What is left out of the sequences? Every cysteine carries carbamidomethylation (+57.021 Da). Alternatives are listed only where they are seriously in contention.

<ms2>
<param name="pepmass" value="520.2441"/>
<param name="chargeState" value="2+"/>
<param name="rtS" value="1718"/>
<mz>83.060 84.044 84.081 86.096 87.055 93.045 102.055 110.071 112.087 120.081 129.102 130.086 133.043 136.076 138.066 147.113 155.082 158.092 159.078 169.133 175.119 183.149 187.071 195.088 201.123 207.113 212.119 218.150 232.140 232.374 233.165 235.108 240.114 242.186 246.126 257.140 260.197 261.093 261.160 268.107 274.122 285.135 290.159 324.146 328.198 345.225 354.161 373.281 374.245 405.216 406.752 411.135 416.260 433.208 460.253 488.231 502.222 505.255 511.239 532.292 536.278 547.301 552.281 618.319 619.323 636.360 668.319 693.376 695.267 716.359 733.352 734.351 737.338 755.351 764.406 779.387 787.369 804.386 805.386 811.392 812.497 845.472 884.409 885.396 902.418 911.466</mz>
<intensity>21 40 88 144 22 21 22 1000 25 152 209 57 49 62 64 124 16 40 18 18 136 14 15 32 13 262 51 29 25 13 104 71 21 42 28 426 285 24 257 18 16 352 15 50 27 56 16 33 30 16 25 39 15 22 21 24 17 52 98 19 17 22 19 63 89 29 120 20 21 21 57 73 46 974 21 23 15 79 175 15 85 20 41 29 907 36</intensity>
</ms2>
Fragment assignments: 175.119 is y1+ | 232.140 is y2+ | 345.225 is y3+ | 505.255 is y4+ | 668.319 is y5+ | 755.351 is y6+ | 902.418 is y7+ | 285.135 is b2+ | 695.267 is b5+ | 158.092 is y1-NH3+ | 328.198 is y3-NH3+ | 488.231 is y4-NH3+ | 737.338 is y6-H2O+ | 884.409 is y7-H2O+ | 885.396 is y7-NH3+ | 257.140 is a2+ | 511.239 is precursor-H2O++ | 246.126 is int(CL-CO) | 274.122 is int(CL) | 411.135 is int(SYC) | 86.096 is immonium L/I | 110.071 is immonium H | 112.087 is immonium R-NH3 | 120.081 is immonium F | 133.043 is immonium C(cam) | 136.076 is immonium Y
Proposed peptide: HFSYCLGR
Match confidence: almost certain, 99%
Mods: only the fixed ones; Chemical formula: C46H66N14O12S; Precursor error: +3.0 ppm; Share of listed intensity explained: 61%; Cleavages seen: 7 of 7; Protein: K Homology domain-containing protein (TGME49_209210, S8FEY2); Location: 568-575; Measured neutral mass: 1038.474 Da
Likely co-fragmented peptide: SFADSADVAR/2 at m/z 519.75, with 235.108 is b2+ | 460.253 is y4+ | 618.319 is y6+ | 733.352 is y7+ | 804.386 is y8+

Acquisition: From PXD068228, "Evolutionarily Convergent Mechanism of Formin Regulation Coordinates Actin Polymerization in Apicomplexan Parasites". Biological source: Toxoplasma gondii ME49. Experimental condition: strain: ME49; extract: in-gel tryptic digest. The protease here was trypsin. Tandem mass spectra were obtained on Orbitrap Eclipse.